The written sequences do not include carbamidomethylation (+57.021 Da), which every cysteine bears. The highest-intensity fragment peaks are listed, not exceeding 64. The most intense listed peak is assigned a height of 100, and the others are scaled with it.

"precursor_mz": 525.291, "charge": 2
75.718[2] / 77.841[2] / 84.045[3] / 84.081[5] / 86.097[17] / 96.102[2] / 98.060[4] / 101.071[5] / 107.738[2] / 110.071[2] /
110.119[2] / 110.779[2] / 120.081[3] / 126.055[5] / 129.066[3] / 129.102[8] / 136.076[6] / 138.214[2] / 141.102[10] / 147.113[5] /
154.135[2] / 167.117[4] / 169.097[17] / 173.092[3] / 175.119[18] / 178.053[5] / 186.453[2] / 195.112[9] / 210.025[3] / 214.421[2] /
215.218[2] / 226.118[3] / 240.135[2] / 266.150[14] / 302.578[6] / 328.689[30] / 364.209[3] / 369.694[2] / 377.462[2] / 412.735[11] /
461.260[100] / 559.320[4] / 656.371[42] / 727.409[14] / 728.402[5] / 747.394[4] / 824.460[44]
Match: GAPPAPGLVDR, 0.99
Calculated mass: 1048.5665 Da
Matched intensity: 79%
Source protein: Malate synthase (ASPBRDRAFT_46355, A0A1L9UBU2)
Taxon: Aspergillus brasiliensis
Neutral mass: 1048.567 Da
What each peak is:
75.718[2] <n/a> / 77.841[2] <n/a> / 84.045[3] <n/a> / 84.081[5] <n/a> / 86.097[17] <L/I immonium> / 96.102[2] <n/a> / 98.060[4] <n/a> / 101.071[5] <a2> / 107.738[2] <n/a> / 110.071[2] <n/a> /
110.119[2] <n/a> / 110.779[2] <n/a> / 120.081[3] <n/a> / 126.055[5] <n/a> / 129.066[3] <b2> / 129.102[8] <n/a> / 136.076[6] <n/a> / 138.214[2] <n/a> / 141.102[10] <internal AP-CO> / 147.113[5] <n/a> /
154.135[2] <n/a> / 167.117[4] <internal PP-CO> / 169.097[17] <internal AP> / 173.092[3] <n/a> / 175.119[18] <y1> / 178.053[5] <n/a> / 186.453[2] <n/a> / 195.112[9] <internal PP> / 210.025[3] <n/a> / 214.421[2] <n/a> /
215.218[2] <n/a> / 226.118[3] <b3> / 240.135[2] <n/a> / 266.150[14] <internal APP> / 302.578[6] <n/a> / 328.689[30] <y6++> / 364.209[3] <y7++> / 369.694[2] <n/a> / 377.462[2] <n/a> / 412.735[11] <y8++> /
461.260[100] <y9++> / 559.320[4] <y5> / 656.371[42] <y6> / 727.409[14] <y7> / 728.402[5] <n/a> / 747.394[4] <n/a> / 824.460[44] <y8>

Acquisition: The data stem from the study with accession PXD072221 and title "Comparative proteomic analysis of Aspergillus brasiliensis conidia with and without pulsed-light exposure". Sample organism: Aspergillus brasiliensis CBS 101740. Sample conditions: strain: CBS 101740; material: conidia; treatment: untreated control; dose: 0 J/cm2. Peptides were produced with trypsin as the protease. The spectra were recorded on Q Exactive HF.